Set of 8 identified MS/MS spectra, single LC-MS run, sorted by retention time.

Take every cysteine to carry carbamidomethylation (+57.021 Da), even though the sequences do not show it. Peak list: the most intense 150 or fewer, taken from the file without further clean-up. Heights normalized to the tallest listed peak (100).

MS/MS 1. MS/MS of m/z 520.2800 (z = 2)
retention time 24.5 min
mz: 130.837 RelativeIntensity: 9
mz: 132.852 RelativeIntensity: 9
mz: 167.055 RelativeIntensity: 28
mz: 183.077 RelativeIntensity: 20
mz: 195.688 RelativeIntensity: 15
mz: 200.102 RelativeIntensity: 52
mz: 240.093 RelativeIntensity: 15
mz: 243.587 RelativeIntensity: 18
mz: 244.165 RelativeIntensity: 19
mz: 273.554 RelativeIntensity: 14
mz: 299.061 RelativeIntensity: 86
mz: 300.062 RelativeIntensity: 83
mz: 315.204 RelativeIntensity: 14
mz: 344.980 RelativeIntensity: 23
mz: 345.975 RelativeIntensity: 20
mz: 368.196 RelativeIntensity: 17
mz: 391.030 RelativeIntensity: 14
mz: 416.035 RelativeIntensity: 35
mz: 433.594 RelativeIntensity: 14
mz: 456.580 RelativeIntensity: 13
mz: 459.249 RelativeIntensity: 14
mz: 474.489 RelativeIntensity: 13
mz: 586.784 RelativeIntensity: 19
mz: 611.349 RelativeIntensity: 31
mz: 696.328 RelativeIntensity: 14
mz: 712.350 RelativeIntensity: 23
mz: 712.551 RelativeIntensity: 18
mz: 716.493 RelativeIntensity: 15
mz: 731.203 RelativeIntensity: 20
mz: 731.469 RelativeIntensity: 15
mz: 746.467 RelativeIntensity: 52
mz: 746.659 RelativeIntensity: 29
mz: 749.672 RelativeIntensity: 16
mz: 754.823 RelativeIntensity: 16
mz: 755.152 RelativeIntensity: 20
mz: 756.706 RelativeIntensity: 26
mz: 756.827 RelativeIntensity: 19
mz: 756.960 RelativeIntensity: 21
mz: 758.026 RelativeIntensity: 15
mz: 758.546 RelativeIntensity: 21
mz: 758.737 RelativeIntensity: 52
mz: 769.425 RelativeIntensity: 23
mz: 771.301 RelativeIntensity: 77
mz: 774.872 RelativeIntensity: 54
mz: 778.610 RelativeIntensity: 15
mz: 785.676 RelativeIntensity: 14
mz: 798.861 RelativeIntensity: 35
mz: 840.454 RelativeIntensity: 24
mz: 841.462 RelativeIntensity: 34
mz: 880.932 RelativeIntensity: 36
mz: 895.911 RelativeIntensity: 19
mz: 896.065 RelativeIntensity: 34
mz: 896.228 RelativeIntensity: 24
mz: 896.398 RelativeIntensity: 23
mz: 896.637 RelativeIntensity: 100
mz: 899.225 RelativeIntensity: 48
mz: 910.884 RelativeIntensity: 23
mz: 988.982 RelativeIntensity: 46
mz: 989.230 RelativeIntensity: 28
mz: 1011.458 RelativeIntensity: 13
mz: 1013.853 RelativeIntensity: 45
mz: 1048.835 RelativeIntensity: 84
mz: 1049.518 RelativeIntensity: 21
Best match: AQASAPAQAPK
Reliability: 0.90
Alternatives: none found
Mods: none; Calculated monoisotopic mass: 1038.5458 Da; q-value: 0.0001; Protein: Large ribosomal subunit protein eL29 (Rpl29, P47915); Precursor neutral mass: 1038.545 Da
Marked peaks: 183.077 = b2-NH3; 200.102 = b2; 244.165 = y2; 315.204 = y3; 611.349 = y6; 769.425 = y8; 840.454 = y9

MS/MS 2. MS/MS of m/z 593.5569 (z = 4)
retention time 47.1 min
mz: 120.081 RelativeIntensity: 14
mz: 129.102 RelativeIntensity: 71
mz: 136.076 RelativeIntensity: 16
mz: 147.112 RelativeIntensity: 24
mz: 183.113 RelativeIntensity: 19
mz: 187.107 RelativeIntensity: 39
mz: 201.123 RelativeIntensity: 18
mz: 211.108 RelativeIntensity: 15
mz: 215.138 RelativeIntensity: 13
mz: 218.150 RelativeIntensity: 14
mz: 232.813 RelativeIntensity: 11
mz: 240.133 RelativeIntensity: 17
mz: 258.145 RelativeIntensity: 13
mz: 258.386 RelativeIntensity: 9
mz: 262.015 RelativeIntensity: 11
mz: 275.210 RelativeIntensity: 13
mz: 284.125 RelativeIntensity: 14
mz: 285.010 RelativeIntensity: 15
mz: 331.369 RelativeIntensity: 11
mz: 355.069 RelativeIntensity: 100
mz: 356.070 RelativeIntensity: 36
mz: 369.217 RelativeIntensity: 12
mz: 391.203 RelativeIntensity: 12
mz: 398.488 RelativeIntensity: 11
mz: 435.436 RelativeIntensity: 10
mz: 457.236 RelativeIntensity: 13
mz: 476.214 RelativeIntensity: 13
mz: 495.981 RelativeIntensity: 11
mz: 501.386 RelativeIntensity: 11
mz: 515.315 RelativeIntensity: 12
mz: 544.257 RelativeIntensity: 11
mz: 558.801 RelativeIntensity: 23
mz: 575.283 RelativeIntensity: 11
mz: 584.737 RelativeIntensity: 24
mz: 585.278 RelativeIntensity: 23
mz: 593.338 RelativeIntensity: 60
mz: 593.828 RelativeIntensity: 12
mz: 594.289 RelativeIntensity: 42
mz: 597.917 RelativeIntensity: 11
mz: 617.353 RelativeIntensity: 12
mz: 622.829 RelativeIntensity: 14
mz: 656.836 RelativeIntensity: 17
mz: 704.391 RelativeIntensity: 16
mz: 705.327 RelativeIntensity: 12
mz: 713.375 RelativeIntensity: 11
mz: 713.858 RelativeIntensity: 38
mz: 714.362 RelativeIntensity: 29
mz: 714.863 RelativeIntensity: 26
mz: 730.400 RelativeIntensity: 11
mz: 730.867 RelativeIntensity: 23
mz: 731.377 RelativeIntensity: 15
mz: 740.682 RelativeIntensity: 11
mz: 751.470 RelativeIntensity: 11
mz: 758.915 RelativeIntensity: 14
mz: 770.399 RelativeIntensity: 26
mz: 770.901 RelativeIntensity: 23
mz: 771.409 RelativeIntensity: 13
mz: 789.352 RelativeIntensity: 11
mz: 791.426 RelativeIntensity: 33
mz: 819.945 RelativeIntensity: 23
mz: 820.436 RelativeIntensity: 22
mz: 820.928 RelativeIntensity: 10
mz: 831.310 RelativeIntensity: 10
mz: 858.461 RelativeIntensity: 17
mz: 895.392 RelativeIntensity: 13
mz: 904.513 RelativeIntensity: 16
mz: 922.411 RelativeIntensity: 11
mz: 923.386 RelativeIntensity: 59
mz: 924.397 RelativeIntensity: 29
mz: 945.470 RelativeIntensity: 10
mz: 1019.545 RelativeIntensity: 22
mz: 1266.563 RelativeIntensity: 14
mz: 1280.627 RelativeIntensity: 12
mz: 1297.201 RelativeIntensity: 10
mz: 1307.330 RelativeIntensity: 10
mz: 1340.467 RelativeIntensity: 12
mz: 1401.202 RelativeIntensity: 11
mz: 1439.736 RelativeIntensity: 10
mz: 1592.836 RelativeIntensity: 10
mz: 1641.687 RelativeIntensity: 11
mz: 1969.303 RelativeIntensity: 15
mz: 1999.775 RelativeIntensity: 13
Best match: EKPSYQVINWRPPEDQEKK
Reliability: 0.90
Alternatives: none found
Mods: none; Calculated monoisotopic mass: 2370.1968 Da; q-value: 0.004; Precursor neutral mass: 2370.198 Da
Marked peaks: 129.102 = y1-H2O; 136.076 = immonium Y; 147.112 = y1; 240.133 = b2-H2O; 258.145 = b2; 275.210 = y2; 656.836 = y10++; 713.858 = y11++; 714.362 = y11++ M+1; 714.863 = y11++ M+2; 770.399 = y12++; 770.901 = y12++ M+1; 771.409 = y12++ M+2

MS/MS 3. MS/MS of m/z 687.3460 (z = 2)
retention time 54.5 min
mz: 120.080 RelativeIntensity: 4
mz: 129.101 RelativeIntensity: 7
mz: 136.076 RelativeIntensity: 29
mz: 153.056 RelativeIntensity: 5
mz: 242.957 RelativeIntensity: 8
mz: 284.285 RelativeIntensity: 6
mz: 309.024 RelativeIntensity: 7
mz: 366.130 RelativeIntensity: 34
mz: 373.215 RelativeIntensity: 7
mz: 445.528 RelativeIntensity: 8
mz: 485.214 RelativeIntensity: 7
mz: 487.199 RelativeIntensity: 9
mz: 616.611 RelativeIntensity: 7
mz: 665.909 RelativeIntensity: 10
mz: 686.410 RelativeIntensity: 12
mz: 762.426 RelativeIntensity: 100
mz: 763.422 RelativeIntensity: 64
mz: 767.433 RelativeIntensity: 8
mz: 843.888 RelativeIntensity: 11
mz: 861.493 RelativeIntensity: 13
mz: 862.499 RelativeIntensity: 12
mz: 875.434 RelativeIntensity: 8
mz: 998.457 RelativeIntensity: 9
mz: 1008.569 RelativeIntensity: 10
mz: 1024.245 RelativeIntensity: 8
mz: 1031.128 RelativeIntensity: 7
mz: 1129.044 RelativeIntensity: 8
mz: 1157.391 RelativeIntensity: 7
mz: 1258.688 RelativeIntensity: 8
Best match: SDYFVPFSAGKR
Reliability: 0.90
Alternatives: none found
Mods: none; Calculated monoisotopic mass: 1372.6776 Da; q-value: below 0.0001; Precursor neutral mass: 1372.677 Da
Marked peaks: 120.080 = immonium F; 136.076 = immonium Y; 366.130 = b3; 762.426 = y7; 763.422 = y7 M+1; 861.493 = y8; 862.499 = y8 M+1; 1008.569 = y9

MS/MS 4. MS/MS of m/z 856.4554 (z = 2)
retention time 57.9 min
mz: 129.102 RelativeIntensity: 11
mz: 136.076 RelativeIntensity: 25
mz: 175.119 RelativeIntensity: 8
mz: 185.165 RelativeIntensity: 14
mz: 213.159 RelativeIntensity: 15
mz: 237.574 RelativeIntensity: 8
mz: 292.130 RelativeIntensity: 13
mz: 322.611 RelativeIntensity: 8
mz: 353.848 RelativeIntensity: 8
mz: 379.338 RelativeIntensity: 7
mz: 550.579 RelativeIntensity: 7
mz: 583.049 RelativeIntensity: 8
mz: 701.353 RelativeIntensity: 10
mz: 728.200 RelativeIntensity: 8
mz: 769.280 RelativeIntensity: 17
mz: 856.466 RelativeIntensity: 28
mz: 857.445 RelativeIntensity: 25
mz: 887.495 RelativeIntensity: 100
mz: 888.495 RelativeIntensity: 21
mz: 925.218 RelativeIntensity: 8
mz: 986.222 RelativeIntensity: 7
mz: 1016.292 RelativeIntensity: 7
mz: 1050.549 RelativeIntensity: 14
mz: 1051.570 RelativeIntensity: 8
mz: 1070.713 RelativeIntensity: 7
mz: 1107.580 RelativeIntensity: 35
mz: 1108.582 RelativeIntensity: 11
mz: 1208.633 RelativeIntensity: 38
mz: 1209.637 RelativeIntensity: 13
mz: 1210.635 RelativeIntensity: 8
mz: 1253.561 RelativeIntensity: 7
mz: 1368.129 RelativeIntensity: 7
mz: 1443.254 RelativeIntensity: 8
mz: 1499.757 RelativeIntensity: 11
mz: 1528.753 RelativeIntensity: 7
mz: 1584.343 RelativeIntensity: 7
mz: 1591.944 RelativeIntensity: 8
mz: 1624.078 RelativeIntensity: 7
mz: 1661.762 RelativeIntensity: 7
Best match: IVYQTGYPSSIVSAAR
Reliability: 0.90
Alternatives: none found
Mods: none; Calculated monoisotopic mass: 1710.8941 Da; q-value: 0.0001; Protein: Superkiller complex protein 3 (Skic3, F8VPK0); Precursor neutral mass: 1710.896 Da
Marked peaks: 136.076 = immonium Y; 175.119 = y1; 185.165 = a2; 213.159 = b2; 292.130 = int(YQ); 887.495 = y9; 888.495 = y9 M+1; 1050.549 = y10; 1107.580 = y11; 1108.582 = y11 M+1; 1208.633 = y12; 1209.637 = y12 M+1; 1210.635 = y12 M+2; 1499.757 = y14

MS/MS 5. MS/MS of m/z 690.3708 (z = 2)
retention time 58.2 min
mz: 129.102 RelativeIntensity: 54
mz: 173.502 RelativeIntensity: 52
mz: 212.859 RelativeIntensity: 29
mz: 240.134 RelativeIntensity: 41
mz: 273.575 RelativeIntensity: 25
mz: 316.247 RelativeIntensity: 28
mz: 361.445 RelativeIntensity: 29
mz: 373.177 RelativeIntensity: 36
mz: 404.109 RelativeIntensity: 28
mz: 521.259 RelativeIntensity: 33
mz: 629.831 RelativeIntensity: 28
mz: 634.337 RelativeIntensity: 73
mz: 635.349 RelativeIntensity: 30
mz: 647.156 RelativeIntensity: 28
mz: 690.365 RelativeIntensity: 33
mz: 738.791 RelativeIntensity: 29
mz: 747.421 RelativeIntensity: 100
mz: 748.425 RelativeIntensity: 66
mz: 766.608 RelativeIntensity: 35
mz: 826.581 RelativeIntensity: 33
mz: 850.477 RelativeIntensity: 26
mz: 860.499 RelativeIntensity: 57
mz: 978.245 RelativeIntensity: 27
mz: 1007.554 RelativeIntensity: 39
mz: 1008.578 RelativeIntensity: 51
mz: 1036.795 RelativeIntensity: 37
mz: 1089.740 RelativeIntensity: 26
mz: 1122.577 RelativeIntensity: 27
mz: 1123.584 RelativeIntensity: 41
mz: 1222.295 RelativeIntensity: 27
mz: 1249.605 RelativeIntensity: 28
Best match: EKDFIILSCVR
Reliability: 0.99
Alternatives: none found
Mods: only the fixed ones; Calculated monoisotopic mass: 1378.7279 Da; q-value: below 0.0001; Protein: Regulator of nonsense transcripts 1 (Upf1, Q9EPU0); Precursor neutral mass: 1378.727 Da
Marked peaks: 240.134 = b2-H2O; 373.177 = b3; 521.259 = y4; 634.337 = y5; 747.421 = y6; 748.425 = y6 M+1; 860.499 = y7; 1007.554 = y8; 1122.577 = y9

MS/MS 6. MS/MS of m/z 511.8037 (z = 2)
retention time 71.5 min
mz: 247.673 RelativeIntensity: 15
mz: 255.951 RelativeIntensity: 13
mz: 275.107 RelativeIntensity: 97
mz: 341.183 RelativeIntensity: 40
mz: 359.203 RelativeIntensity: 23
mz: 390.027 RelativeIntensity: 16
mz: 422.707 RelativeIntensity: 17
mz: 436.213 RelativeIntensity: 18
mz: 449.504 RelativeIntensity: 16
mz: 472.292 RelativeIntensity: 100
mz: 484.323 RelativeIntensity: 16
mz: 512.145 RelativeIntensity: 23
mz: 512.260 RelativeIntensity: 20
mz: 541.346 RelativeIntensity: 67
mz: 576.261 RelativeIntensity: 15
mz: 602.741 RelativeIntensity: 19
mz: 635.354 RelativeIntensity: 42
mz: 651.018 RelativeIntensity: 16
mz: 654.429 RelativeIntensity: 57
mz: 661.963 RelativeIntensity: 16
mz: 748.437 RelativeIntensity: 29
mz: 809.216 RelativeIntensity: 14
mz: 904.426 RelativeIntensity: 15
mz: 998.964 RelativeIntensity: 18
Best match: (-17.03)-QSGILGPVIR
Reliability: 0.90
Alternatives: none found
Mods: cyclisation to pyroglutamate on the N-terminus; Calculated monoisotopic mass: 1021.5920 Da; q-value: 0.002; Protein: Coagulation factor V (F5, O88783); Precursor neutral mass: 1021.593 Da
Marked peaks: 484.323 = y4; 541.346 = y5; 654.429 = y6

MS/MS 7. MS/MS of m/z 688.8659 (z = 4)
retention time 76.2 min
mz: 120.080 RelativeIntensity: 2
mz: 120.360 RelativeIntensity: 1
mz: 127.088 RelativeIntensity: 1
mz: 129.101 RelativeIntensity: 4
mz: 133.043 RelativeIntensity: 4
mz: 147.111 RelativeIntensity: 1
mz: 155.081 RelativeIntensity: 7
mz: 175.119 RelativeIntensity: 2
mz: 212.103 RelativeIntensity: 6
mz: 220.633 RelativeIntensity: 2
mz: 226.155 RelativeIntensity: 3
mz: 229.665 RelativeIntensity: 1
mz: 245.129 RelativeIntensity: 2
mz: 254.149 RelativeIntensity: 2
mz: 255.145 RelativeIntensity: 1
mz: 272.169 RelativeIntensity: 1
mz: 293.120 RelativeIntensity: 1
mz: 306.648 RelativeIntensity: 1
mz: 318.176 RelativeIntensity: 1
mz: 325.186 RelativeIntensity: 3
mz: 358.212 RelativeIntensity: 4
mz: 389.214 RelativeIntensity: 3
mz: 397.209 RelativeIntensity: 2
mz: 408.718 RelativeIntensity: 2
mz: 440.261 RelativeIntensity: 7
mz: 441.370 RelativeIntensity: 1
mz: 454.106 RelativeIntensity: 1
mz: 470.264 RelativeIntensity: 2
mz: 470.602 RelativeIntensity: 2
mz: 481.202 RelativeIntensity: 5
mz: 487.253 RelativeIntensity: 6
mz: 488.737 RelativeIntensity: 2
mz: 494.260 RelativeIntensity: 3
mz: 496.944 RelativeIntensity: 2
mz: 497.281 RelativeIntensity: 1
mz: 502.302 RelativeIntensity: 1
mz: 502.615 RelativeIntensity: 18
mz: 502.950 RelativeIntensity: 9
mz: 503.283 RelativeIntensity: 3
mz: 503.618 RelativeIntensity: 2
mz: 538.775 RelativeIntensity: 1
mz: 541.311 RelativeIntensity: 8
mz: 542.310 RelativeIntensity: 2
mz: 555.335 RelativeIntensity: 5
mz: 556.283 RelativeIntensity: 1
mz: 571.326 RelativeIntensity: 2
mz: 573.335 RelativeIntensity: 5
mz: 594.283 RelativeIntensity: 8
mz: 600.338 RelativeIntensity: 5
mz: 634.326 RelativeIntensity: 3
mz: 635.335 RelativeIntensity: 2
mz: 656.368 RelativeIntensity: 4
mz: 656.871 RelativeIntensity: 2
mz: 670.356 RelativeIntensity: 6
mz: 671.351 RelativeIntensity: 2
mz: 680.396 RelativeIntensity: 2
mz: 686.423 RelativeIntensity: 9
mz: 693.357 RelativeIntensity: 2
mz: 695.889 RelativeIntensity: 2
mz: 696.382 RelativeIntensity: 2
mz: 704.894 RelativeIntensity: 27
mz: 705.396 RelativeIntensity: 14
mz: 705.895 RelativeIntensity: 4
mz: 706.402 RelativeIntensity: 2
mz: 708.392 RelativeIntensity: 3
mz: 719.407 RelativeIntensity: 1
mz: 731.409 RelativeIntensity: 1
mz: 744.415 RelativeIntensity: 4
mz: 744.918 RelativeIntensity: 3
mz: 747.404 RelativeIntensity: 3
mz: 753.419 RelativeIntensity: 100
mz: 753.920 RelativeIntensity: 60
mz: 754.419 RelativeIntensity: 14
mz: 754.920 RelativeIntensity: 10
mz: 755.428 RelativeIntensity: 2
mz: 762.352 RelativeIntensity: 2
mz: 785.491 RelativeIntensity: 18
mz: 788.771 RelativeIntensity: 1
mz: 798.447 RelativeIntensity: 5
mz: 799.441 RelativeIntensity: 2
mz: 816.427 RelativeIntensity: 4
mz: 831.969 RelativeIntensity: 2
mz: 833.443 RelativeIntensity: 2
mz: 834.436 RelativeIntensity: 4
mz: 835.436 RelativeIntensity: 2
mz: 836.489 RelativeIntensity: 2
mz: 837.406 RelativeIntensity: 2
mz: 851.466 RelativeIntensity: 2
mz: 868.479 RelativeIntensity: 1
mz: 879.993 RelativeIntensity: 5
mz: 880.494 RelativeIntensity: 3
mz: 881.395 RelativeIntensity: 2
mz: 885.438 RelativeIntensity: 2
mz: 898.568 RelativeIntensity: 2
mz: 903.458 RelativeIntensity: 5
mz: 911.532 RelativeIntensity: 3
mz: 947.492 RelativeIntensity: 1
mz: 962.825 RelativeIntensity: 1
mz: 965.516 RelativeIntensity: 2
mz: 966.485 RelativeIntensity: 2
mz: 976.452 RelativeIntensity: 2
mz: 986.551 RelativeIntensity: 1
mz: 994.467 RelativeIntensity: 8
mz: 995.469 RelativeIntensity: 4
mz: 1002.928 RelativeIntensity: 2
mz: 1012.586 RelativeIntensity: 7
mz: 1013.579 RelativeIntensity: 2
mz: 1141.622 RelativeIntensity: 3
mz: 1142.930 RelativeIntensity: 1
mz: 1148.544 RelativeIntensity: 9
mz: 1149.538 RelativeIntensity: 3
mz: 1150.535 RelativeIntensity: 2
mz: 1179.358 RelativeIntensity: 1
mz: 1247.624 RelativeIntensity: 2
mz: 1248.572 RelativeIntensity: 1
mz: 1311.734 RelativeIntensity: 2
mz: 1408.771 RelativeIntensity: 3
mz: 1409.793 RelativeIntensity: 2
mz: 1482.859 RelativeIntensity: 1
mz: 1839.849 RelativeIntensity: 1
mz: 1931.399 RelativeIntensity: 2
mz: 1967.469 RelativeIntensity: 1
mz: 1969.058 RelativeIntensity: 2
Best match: IPFLEFSCPGVPPGLETLKETPAPR
Reliability: 0.99
Alternatives: none found
Mods: only the fixed ones; Calculated monoisotopic mass: 2751.4306 Da; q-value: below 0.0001; Precursor neutral mass: 2751.434 Da
Marked peaks: 120.080 = immonium F; 127.088 = int(PG-CO); 133.043 = immonium C(cam); 155.081 = int(PG); 175.119 = y1; 220.633 = y4++; 245.129 = int(PF); 254.149 = int(PGV); 255.145 = y2-NH3; 272.169 = y2; 358.212 = b3; 397.209 = int(PGLE); 440.261 = y4; 470.264 = y13+++; 470.602 = y13+++ M+1; 487.253 = int(PFLE); 494.260 = int(PPGLE); 502.615 = y14+++; 502.950 = y14+++ M+1; 503.283 = y14+++ M+2; 503.618 = y14+++ M+3; 541.311 = y5; 542.310 = y5 M+1; 600.338 = b5; 634.326 = int(PFLEF); 635.335 = int(PFLEF) M+1; 656.368 = y12++; 656.871 = y12++ M+1; 670.356 = y6; 695.889 = y13-H2O++; 696.382 = y13-NH3++; 704.894 = y13++; 705.396 = y13++ M+1; 705.895 = y13++ M+2; 706.402 = y13++ M+3; 744.415 = y14-H2O++; 744.918 = y14-H2O++ M+1; 747.404 = b6; 753.419 = y14++; 753.920 = y14++ M+1; 754.419 = y14++ M+2; 754.920 = y14++ M+3; 798.447 = y7; 816.427 = b7-H2O; 834.436 = b7; 835.436 = b7 M+1; 879.993 = y17++; 880.494 = y17++ M+1; 911.532 = y8; 976.452 = b8-H2O; 994.467 = b8; 995.469 = b8 M+1; 1012.586 = y9; 1141.622 = y10; 1148.544 = b10; 1149.538 = b10 M+1; 1150.535 = b10 M+2; 1247.624 = b11; 1311.734 = y12; 1408.771 = y13

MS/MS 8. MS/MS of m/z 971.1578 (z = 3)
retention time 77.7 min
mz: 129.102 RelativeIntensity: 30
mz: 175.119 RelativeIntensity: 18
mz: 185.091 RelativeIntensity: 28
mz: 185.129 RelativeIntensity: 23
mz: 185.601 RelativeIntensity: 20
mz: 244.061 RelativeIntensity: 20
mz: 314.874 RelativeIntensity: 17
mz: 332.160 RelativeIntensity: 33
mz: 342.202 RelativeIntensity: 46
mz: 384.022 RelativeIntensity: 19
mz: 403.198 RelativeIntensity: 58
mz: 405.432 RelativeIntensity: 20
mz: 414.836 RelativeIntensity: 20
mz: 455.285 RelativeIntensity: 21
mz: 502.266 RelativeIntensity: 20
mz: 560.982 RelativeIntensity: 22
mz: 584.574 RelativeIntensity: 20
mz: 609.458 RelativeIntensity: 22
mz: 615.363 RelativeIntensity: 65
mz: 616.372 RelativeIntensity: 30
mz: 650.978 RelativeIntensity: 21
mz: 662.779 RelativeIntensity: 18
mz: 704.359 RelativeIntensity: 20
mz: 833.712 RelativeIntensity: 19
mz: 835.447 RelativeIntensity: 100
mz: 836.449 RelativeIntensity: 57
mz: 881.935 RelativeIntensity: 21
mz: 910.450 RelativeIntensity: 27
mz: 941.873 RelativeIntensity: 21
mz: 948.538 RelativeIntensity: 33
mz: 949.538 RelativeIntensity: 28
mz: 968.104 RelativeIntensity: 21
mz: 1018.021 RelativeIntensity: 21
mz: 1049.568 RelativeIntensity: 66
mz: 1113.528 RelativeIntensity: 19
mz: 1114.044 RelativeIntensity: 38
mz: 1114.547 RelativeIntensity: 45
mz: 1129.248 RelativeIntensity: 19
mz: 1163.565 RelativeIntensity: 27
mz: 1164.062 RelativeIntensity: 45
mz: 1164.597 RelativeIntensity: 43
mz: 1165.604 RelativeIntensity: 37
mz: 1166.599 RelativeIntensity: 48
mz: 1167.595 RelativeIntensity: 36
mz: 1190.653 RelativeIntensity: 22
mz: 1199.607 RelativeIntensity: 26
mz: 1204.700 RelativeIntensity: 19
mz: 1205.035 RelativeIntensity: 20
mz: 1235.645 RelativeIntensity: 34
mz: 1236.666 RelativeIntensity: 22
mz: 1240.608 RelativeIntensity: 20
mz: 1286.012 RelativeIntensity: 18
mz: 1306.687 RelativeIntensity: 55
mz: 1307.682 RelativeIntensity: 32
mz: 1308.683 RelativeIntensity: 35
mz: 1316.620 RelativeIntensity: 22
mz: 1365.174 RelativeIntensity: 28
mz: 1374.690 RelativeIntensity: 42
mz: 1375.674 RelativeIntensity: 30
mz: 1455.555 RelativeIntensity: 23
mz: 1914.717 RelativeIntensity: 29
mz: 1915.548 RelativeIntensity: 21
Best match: IAPSFAVESM(+15.99)EDALKAADTIGYPVMIR
Reliability: 0.90
Alternatives: none found
Mods: oxidation on M10; Calculated monoisotopic mass: 2910.4507 Da; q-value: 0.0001; Protein: Carbamoyl-phosphate synthase [ammonia], mitochondrial (Cps1, Q8C196); Precursor neutral mass: 2910.452 Da
Marked peaks: 175.119 = y1; 185.129 = b2; 332.160 = int(PSF); 403.198 = int(APSF); 502.266 = int(PSFAV); 615.363 = y5; 616.372 = y5 M+1; 835.447 = y7; 836.449 = y7 M+1; 948.538 = y8; 949.538 = y8 M+1; 1049.568 = y9; 1113.528 = y20++; 1114.547 = b11-CH4SO; 1164.597 = y10; 1165.604 = y10 M+1; 1166.599 = y10 M+2; 1167.595 = y10 M+3; 1235.645 = y11; 1306.687 = y12; 1307.682 = y12 M+1; 1308.683 = y12 M+2

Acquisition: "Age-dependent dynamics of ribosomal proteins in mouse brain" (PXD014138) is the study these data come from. The sample is from Mus musculus. The sample: strain: CD-1 IGS. The protease used was trypsin. Spectra from Orbitrap Fusion.